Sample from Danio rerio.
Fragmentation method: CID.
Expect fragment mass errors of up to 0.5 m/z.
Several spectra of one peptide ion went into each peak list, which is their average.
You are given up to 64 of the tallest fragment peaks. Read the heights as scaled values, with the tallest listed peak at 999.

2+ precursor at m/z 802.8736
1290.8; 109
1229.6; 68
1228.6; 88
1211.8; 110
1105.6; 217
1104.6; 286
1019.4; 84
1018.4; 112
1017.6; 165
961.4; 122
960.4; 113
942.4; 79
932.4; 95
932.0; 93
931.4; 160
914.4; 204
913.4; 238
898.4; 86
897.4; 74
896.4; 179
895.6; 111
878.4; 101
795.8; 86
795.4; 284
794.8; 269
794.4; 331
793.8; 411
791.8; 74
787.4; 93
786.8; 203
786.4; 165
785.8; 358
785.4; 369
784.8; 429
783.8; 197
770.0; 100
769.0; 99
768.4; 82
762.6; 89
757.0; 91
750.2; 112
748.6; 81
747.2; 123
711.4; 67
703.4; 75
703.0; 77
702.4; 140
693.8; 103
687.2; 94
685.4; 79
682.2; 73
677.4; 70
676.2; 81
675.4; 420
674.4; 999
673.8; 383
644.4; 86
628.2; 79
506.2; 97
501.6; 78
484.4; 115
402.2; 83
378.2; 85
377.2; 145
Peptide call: SNLGESGGTQPAETEK
Estimated confidence: confident, 99%
PTMs: none | Chemical formula: C64H105N19O29 | Calculated mass: 1603.7326 Da | Backbone bonds with an ion: 7 of 15 | Residues whose order the peaks leave open: S1-E5, T9-Q10, P11-A12, T14-K16
What each peak is: y3 377.2, y4 506.2, b7-NH3 628.2, y6 674.4, y6 isotope 675.4, b8-NH3 685.4, b8 702.4, b9-H2O or y7-NH3 785.4, p-H2O^2 793.8, b10-H2O 913.4, b10 931.4, y9-H2O 942.4, y9 960.4, y10 1017.6, y10 isotope 1018.4, y11 1104.6, y11 isotope 1105.6, b13 1228.6, b13 isotope 1229.6